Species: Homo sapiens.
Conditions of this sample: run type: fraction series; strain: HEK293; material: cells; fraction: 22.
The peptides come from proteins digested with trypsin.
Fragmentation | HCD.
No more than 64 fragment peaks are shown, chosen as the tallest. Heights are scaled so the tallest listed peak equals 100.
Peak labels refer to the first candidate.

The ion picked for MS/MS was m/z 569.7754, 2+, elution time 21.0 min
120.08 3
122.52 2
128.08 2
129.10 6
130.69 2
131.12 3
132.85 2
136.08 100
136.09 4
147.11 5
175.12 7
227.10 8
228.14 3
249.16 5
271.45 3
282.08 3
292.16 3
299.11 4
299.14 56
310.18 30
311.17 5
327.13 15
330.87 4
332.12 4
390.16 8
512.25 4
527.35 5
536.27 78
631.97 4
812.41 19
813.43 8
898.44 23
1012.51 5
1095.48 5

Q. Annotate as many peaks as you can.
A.
147.11,y1 +K
310.18,y2 +Y
536.27,y4 +PQ(deam)
812.41,y6 +YI
327.13,b2 +YY
129.10,y1-H2O
292.16,y2-H2O
299.14,a2
227.10,PQ(deam) internal
390.16,PQ(deam)Y internal
136.08,Y immonium

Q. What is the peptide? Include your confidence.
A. YYYIPQ(deam)YK - almost certain

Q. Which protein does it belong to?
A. NADH dehydrogenase [ubiquinone] 1 alpha subcomplex assembly factor 2 (NDUFAF2, Q8N183), residues 32 to 39.

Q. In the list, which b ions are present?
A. b2.

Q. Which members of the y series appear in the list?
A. y1, y2, y4 and y6.

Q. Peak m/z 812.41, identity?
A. That peak, m/z 812.41, is y6: the last 6 residues (YIPQYK), charge 1+.